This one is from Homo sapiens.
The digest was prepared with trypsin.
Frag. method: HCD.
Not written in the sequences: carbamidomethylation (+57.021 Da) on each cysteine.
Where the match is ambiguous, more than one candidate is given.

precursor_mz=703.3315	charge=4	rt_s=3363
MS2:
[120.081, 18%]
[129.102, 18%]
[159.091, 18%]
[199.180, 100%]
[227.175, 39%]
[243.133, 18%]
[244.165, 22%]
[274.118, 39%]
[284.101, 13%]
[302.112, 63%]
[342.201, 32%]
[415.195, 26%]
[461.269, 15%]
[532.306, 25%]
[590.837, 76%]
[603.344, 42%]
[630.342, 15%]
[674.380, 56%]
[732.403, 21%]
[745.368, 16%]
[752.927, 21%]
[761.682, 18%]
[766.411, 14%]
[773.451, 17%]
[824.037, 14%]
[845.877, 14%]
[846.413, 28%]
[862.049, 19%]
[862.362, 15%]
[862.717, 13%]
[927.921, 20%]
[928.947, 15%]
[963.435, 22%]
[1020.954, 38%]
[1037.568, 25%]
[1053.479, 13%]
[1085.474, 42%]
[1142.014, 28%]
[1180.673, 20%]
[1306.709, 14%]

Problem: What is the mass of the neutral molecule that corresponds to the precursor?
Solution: 2809.297 Da [(m/z − 1.00728) × 4].

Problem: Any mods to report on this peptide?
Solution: Yes. The peptide carries the following: oxidation on M11.

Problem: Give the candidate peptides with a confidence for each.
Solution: LLDWLEDAFQM[Oxidation]KAEEETDEEKPK
Match probability: 0.99
Also possible: n/a

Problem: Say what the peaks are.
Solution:
y2: 244.165
y5: 630.342
y6: 745.368
y7: 846.413
y15²⁺: 927.921
y16²⁺: 963.435
y17²⁺: 1020.954
y18²⁺: 1085.474
y19²⁺: 1142.014
y19³⁺: 761.682
y21³⁺: 862.049
b2: 227.175
b3: 342.201
y1-H2O: 129.102
y7-NH3²⁺: 415.195
y14-NH3²⁺: 845.877
y18-CH4SO²⁺: 1053.479
a2: 199.180
internal-LE: 243.133
internal-DW-CO: 274.118
internal-DW: 302.112
Imm-F: 120.081
Imm-W: 159.091

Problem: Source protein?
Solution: Ubiquitin carboxyl-terminal hydrolase 25 (USP25, Q9UHP3), residues 270 to 292.

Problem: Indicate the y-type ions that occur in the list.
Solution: y2, y5, y6, y7, y15, y16, y17, y18, y19 and y21.

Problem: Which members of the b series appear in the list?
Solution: b2 and b3.

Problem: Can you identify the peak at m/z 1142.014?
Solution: Ion y19²⁺ is the peak at m/z 1142.014: the last 19 residues (LEDAFQMKAEEETDEEKPK), charge 2+.